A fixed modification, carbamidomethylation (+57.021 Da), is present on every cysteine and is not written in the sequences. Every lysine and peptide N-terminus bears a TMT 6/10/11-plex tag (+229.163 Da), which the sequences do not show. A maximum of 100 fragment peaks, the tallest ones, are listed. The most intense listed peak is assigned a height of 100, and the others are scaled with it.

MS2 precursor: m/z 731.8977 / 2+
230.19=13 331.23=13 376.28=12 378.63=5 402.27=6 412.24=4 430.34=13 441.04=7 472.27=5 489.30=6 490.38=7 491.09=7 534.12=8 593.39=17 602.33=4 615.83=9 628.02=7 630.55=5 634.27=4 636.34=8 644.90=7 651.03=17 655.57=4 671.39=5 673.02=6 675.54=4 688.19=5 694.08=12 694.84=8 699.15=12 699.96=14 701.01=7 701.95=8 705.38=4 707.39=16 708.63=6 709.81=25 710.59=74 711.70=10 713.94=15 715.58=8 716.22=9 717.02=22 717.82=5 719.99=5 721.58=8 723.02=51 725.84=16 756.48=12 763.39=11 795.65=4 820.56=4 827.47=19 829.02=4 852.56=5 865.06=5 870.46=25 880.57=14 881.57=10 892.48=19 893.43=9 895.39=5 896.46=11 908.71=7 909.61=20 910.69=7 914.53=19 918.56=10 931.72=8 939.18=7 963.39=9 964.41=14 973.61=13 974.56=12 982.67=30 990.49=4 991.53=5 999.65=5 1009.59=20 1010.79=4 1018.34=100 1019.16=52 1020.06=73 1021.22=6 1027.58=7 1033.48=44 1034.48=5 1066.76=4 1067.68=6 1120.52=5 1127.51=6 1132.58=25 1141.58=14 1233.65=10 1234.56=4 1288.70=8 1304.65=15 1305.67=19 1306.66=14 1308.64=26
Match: TVYYASLNFR
Probability: 0.99
PTMs: only the fixed ones | Molecular formula: C66[13C]4H104N15[15N]O18 | Calculated monoisotopic mass: 1461.7819 Da | Bonds covered: 9 of 9 | Taxon: Homo sapiens | Observed mass: 1461.781 Da | Termini: one end was not made by the enzyme | Order taken from the database: none
Peaks accounted for:
331.23 → b1
402.27 → a2
412.24 → b2-H2O
430.34 → b2
593.39 → b3
636.34 → y5
707.39 → y6
723.02 → p-H2O++
756.48 → b4
827.47 → b5
870.46 → y7
896.46 → b6-H2O
914.53 → b6
1009.59 → b7-H2O
1010.79 → b7-H2O 13C
1027.58 → b7
1033.48 → y8
1034.48 → y8 13C
1132.58 → y9
1141.58 → b8
1288.70 → b9

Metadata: Species of origin: Homo sapiens. Sample conditions: fraction: 17. The protein sample was treated with trypsin for digestion. The spectra come from Orbitrap Fusion Lumos, and fragmentation was by CID. Expect fragment mass errors of up to 0.5 m/z.